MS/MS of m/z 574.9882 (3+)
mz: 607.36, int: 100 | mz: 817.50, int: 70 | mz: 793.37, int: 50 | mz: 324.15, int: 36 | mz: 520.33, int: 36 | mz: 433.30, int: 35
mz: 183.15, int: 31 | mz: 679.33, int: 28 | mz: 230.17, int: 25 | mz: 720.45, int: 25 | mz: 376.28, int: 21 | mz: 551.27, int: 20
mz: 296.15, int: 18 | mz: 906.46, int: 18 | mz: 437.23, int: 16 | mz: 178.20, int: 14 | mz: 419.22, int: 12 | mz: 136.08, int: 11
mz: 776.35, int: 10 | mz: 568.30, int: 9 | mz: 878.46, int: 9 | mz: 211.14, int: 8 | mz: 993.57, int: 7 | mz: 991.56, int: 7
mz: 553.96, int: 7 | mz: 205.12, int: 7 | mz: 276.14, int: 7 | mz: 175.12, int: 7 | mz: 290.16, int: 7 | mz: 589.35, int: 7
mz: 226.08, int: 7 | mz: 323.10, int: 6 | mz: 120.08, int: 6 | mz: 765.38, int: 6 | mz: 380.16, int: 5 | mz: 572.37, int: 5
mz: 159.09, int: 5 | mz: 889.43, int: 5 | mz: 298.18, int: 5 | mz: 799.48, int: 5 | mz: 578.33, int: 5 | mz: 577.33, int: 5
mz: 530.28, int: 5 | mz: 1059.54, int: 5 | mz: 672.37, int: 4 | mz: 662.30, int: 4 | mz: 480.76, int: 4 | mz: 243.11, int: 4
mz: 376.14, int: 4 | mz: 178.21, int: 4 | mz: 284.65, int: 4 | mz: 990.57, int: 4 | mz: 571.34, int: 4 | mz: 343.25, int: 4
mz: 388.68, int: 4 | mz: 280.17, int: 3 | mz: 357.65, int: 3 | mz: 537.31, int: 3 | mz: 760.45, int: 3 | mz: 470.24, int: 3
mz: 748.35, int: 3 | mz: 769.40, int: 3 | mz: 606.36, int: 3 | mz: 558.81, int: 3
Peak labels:
y4: 607.36
y6: 817.50
b6: 793.37
b2: 324.15
y3: 520.33
y2: 433.30
LP-CO internal: 183.15
b5: 679.33
cleaved tag: 230.17
y5: 720.45
y1: 376.28
b4: 551.27
a2: 296.15
b7: 906.46
b3: 437.23
b3-H2O: 419.22
b6-NH3: 776.35
a7: 878.46
LP internal: 211.14
b4^2+: 276.14
y4-H2O: 589.35
a6: 765.38
imm(W): 159.09
b7-NH3: 889.43
PIS internal: 298.18
y6-H2O: 799.48
y9-NH3^2+: 578.33
b5-NH3: 662.30
NQ internal: 243.11
b6-NH3^2+: 388.68
PIS-H2O internal: 280.17
LNQN internal: 470.24
Call: HWLNQNLPISSGK(+229.16)
ID confidence: 0.99
Precursor mass error: +0.7 ppm
Matched intensity: 78%
Cleavages seen: 11 of 12
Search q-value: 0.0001
Observed mass: 1721.943 Da
Order taken from the database: H1-W2

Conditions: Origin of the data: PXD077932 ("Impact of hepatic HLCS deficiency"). Source species: Mus musculus. Recorded for this sample: run type: fraction series; material: liver; genotype: Hlcs floxed; time: 24 h fasted; tmt mix: eGFP-injected control and iCre-injected Hlcs liver knockout; fraction: 4. Proteins were subjected to digestion with trypsin. MS2 spectra: HCD, acquired on Orbitrap Fusion Lumos.